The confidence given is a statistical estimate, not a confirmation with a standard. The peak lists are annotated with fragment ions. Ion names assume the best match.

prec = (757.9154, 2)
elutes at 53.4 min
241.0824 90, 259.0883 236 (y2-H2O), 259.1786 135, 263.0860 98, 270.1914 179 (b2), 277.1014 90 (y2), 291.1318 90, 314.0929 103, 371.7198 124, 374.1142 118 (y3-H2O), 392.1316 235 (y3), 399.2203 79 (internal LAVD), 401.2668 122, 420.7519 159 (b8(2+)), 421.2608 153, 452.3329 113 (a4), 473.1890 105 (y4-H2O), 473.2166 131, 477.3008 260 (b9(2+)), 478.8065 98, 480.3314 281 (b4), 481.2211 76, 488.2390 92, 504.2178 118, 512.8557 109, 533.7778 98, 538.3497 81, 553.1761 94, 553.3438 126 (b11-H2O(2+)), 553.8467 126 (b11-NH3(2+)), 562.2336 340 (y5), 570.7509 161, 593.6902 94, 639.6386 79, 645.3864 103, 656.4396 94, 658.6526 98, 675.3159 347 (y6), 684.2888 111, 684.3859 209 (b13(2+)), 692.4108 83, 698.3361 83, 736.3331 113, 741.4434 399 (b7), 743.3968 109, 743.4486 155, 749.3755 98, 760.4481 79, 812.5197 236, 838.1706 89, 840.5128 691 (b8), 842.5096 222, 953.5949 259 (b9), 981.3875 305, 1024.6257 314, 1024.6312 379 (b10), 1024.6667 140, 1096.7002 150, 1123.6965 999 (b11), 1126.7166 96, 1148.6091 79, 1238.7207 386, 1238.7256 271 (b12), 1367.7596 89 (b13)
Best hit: RLPIGFGVLAVDEE 0.99
Error: +1.5 ppm | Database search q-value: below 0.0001 | Species: Caulobacter vibrioides | Precursor neutral mass: 1513.816 Da | Specificity: one end was not made by the enzyme | Stretches of unproven order: R1-L2, P3-I4, G5-G7

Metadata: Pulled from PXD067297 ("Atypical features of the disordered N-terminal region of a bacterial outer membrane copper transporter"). The sample originates from Caulobacter vibrioides NA1000. Conditions of this sample: strain: NA1000; medium: PYE. Cleavage enzyme: trypsin. Instrument of acquisition: timsTOF Pro.